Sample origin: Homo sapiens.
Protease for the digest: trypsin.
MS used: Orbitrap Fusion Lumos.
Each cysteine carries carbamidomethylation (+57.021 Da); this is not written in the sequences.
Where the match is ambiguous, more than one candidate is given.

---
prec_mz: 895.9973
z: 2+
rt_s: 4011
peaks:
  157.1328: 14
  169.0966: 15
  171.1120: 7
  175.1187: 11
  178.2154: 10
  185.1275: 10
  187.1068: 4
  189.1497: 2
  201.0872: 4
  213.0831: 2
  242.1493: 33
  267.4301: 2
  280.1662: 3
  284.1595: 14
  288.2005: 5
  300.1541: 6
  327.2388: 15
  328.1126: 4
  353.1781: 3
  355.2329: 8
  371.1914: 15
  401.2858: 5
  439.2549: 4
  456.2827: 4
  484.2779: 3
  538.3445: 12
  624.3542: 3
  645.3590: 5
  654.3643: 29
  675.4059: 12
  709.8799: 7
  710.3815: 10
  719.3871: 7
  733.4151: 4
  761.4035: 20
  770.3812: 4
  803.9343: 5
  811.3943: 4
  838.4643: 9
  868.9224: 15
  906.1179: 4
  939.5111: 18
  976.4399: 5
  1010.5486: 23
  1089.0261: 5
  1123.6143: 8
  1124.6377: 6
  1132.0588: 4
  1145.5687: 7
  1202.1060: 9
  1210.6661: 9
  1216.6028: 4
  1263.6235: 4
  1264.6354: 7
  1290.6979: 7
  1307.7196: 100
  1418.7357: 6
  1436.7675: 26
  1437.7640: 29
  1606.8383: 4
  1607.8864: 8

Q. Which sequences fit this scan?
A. AIGIEPSLATYHHIIR
ID confidence: 0.99

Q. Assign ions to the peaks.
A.
1307.7196: y11
242.1493: b3
1437.7640: y12 13C
654.3643: y11^2+
1436.7675: y12
1010.5486: y8
939.5111: y7
327.2388: a4
157.1328: a2
675.4059: y5
538.3445: y4
175.1187: y1
185.1275: b2
710.3815: y12-18^2+ 13C
1210.6661: y10
838.4643: y6
355.2329: b4
171.1120: int IG
1290.6979: y11-17
709.8799: y12-18^2+
300.1541: int GIE
1418.7357: y12-18
288.2005: y2
645.3590: y11-18^2+
401.2858: y3
803.9343: y14^2+
456.2827: a5
484.2779: b5